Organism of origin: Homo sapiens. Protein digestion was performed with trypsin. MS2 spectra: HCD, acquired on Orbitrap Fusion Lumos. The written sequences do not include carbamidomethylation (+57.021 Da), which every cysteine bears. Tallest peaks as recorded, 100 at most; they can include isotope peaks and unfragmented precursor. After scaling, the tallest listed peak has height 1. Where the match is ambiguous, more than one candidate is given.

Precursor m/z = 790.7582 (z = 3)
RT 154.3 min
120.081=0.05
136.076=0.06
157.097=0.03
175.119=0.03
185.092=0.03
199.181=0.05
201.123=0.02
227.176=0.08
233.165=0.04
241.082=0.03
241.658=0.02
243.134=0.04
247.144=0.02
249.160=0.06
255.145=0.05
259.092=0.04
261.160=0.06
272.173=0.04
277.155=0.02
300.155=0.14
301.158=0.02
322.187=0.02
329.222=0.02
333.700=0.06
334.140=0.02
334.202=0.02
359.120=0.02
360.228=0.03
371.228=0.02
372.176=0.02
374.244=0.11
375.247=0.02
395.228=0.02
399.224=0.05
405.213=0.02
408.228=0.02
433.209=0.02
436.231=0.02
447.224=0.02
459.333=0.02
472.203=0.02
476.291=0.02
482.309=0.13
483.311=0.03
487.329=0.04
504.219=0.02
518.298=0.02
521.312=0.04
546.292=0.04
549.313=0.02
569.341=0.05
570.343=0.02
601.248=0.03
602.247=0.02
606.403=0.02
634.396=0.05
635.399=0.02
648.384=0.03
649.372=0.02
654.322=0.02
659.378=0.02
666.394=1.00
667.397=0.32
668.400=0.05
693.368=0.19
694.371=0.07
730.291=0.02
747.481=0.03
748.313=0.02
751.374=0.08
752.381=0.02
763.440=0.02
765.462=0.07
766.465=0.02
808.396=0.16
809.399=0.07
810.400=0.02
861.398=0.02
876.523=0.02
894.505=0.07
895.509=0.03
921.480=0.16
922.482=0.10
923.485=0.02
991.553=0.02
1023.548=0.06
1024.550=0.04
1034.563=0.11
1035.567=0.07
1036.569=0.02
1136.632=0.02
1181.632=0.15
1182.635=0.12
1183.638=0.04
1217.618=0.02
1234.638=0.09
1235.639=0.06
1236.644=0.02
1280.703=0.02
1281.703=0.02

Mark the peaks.
175.12 [y(1) +R], 272.17 [y(2) +P], 482.31 [y(4) +PL], 241.66 [y(4)^2], 569.34 [y(5) +S], 666.39 [y(6) +P], 333.70 [y(6)^2], 765.46 [y(7) +V], 894.51 [y(8) +E], 1023.55 [y(9) +E], 1136.63 [y(10) +L], 227.18 [b(2) +LL], 374.24 [b(3) +F], 487.33 [b(4) +L], 634.40 [b(5) +F], 747.48 [b(6) +L], 876.52 [b(7) +E], 991.55 [b(8) +D], 1234.64 [b(10) +NE], 255.15 [y(2)-NH3], 648.38 [y(6)-H2O], 649.37 [y(6)-NH3], 1217.62 [b(10)-NH3], 199.18 [a(2)], 459.33 [a(4)], 606.40 [a(5)], 157.10 [int PS-CO], 185.09 [int PS], 233.17 [int LF-CO], 241.08 [int EE-H2O], 243.13 [int LE], 259.09 [int EE], 261.16 [int LF], 359.12 [int EDN], 372.18 [int ELE], 395.23 [int PSPL], 408.23 [int FLF], 472.20 [int LEDN], 521.31 [int LFLF], 120.08 [F immonium], 334.20 [y(6)^2 13C], 375.25 [b(3) 13C], 483.31 [y(4) 13C], 570.34 [y(5) 13C], 635.40 [b(5) 13C], 667.40 [y(6) 13C], 668.40 [y(6) 13C2], 766.47 [y(7) 13C], 895.51 [y(8) 13C], 1024.55 [y(9) 13C], 1235.64 [b(10) 13C], 1236.64 [b(10) 13C2]

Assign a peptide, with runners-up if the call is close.
LLFLFLEDNELEEVPSPLPR
How sure: very high, 99%
Probable second peptide in the scan: ADIVFLLDGSINFR (2+), giving 300.16 [b(3)], 322.19 [y(2)], 399.22 [b(4)], 436.23 [y(3)], 546.29 [b(5)], 549.31 [y(4)], 659.38 [b(6)], 693.37 [y(6)], 808.40 [y(7)], 921.48 [y(8)], 1034.56 [y(9)], 1181.63 [y(10)], 1280.70 [y(11)]